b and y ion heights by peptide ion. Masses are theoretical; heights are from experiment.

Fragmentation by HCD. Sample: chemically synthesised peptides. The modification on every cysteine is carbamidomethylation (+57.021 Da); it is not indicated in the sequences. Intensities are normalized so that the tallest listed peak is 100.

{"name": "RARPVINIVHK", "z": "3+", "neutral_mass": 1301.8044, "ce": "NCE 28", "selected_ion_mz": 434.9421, "data": [[147.11, 27.98, "y1"], [192.63, 3.58, "b3 2+"], [284.17, 17.38, "y2"], [404.25, 17.64, "b7 2+"], [460.29, 8.55, "y8 2+"], [460.79, 48.83, "b8 2+"], [496.32, 25.15, "y4"], [510.33, 100.00, "b9 2+"], [578.86, 72.07, "b10 2+"], [920.58, 2.76, "b8"], [1019.65, 9.34, "b9"]]}

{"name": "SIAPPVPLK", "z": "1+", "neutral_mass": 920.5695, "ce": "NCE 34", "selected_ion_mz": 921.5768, "data": [[147.11, 8.53, "y1"], [201.12, 5.05, "b2"], [260.20, 6.23, "y2"], [272.16, 7.37, "b3"], [357.25, 70.21, "y3"], [369.21, 6.02, "b4"], [456.32, 2.13, "y4"], [466.27, 5.85, "b5"], [553.37, 8.44, "y5"], [565.33, 11.75, "b6"], [650.42, 100.00, "y6"], [721.46, 13.89, "y7"]]}

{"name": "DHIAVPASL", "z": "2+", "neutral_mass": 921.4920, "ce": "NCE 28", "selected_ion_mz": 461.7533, "data": [[110.07, 0.38, "Imm-H"], [132.10, 29.37, "y1"], [219.13, 45.63, "y2"], [253.09, 19.76, "b2"], [268.64, 0.35, "b5 2+"], [290.17, 1.24, "y3"], [317.17, 9.20, "b6 2+"], [352.69, 1.39, "b7 2+"], [366.18, 22.31, "b3"], [387.22, 13.27, "y4"], [396.21, 1.21, "b8 2+"], [437.21, 53.86, "b4"], [536.28, 100.00, "b5"], [633.34, 4.02, "b6"], [704.37, 20.09, "b7"], [791.40, 7.28, "b8"]]}

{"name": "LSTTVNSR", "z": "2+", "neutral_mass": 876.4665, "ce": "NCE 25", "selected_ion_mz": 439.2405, "data": [[175.12, 2.75, "y1"], [201.12, 34.30, "b2"], [262.15, 3.62, "y2"], [288.66, 6.13, "y5 2+"], [339.18, 11.23, "y6 2+"], [376.19, 23.08, "y3"], [382.70, 2.35, "y7 2+"], [403.22, 3.19, "b4"], [475.26, 40.58, "y4"], [576.31, 56.79, "y5"], [677.36, 100.00, "y6"], [703.36, 1.65, "b7"], [764.39, 64.75, "y7"]]}

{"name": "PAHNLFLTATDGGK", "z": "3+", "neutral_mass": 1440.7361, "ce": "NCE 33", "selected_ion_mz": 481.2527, "data": [[147.11, 38.31, "y1"], [169.10, 16.22, "b2"], [204.13, 16.10, "y2"], [210.60, 16.53, "b4 2+"], [261.16, 67.77, "y3"], [267.15, 20.53, "b5 2+"], [306.16, 10.34, "b3"], [340.68, 10.12, "b6 2+"], [376.18, 21.52, "y4"], [381.70, 5.36, "y8 2+"], [420.20, 35.13, "b4"], [477.23, 62.26, "y5"], [533.28, 80.08, "b5"], [548.27, 61.91, "y6"], [649.32, 100.00, "y7"], [680.35, 60.94, "b6"], [762.40, 34.94, "y8"], [793.44, 7.28, "b7"], [909.47, 6.70, "y9"]]}